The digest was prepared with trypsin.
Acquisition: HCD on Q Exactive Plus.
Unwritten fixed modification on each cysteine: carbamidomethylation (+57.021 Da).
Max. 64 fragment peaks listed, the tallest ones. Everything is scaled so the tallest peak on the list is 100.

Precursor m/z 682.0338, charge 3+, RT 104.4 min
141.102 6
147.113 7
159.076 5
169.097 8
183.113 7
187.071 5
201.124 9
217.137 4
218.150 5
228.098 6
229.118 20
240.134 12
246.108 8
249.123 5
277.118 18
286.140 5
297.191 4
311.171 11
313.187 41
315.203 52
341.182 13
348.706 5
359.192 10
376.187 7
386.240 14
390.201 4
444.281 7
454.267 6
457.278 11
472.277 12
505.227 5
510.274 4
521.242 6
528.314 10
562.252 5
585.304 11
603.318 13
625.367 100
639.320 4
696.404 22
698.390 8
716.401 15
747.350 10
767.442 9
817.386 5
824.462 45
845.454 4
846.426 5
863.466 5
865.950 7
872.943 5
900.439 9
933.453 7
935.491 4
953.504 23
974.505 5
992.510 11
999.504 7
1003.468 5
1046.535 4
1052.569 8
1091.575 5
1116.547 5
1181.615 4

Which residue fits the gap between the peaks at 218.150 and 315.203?
The distance between the peaks is 97.053, which fits the residue mass of proline (P), 97.053.

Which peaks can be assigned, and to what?
147.113 → y1 +K
218.150 → y2 +A
315.203 → y3 +P
386.240 → y4 +A
457.278 → y5 +A
528.314 → y6 +A
625.367 → y7 +P
313.187 → y7^2
696.404 → y8 +A
348.706 → y8^2
767.442 → y9 +A
824.462 → y10 +G
953.504 → y11 +E
1052.569 → y12 +V
1181.615 → y13 +E
159.076 → b2 +TG
246.108 → b3 +S
359.192 → b4 +L
472.277 → b5 +I
603.318 → b6 +M
716.401 → b7 +I
863.466 → b8 +F
992.510 → b9 +E
1091.575 → b10 +V
201.124 → y2-NH3
297.191 → y3-H2O
935.491 → y11-H2O
228.098 → b3-H2O
341.182 → b4-H2O
454.267 → b5-H2O
585.304 → b6-H2O
698.390 → b7-H2O
845.454 → b8-H2O
974.505 → b9-H2O
444.281 → a5
141.102 → int AP-CO
169.097 → int AP
187.071 → int EG
229.118 → int EV
240.134 → int AAP
249.123 → int FE-CO
277.118 → int FE
286.140 → int VEG
311.171 → int AAPA
376.187 → int FEV
390.201 → int IFE
505.227 → int FEVE
521.242 → int MIFE

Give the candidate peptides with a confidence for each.
TGSLIMIFEVEGAAPAAAPAK, near certain, 99%

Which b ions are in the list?
b2, b3, b4, b5, b6, b7, b8, b9 and b10.

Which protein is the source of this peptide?
Dihydrolipoyllysine-residue acetyltransferase component of pyruvate dehydrogenase complex (aceF, P06959), residues 271 to 291.